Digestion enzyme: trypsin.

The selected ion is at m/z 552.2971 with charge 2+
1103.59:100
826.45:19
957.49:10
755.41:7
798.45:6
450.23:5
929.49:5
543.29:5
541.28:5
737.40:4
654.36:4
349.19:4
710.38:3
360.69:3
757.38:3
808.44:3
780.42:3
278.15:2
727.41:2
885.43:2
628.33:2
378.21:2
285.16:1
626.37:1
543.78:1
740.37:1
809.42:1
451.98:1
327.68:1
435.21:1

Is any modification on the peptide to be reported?
No, none to report.

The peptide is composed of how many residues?
Its length is 9 residues.

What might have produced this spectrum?
1) RQQQLTAMK (near certain)

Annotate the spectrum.
y2 = 278.15 | b5++ = 327.68 | y3 = 349.19 | b6++ = 378.21 | y4 = 450.23 | b4 = 541.28 | precursor-H2O++ = 543.29 | precursor-NH3++ = 543.78 | a5 = 626.37 | b5 = 654.36 | a6 = 727.41 | b6-H2O = 737.40 | b6 = 755.41 | a7 = 798.45 | b7-H2O = 808.44 | b7-NH3 = 809.42 | b7 = 826.45 | y8-H2O = 929.49 | b8 = 957.49 | precursor = 1103.59